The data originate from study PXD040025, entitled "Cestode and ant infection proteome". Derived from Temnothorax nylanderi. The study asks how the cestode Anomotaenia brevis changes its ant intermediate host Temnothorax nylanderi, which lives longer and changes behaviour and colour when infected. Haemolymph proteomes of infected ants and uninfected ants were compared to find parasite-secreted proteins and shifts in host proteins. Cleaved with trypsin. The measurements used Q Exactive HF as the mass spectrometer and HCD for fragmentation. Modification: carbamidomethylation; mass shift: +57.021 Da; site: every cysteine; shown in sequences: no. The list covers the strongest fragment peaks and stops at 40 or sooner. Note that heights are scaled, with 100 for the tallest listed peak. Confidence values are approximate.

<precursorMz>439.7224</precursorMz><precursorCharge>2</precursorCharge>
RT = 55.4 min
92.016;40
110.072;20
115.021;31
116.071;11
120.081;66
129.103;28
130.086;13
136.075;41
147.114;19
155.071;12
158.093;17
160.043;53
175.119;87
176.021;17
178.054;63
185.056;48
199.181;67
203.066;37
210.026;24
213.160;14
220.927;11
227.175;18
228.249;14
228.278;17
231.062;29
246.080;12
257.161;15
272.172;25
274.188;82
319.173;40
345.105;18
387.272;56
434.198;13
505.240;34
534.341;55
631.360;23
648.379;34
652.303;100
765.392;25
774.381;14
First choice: DDNFIVR
Posterior probability: 0.99
Formula: C38H59N11O13
Error: +1.0 ppm
Matched intensity: 39%
Observed mass: 877.430 Da
Stretches of unproven order: none
Ion assignments: imm. F at 120.081; y1-NH3 at 158.093; y1 at 175.119; a2 at 203.066; b2 at 231.062; y2-NH3 at 257.161; y2 at 274.188; b3 at 345.105; y3 at 387.272; y4 at 534.341; y5-NH3 at 631.360; y5 at 648.379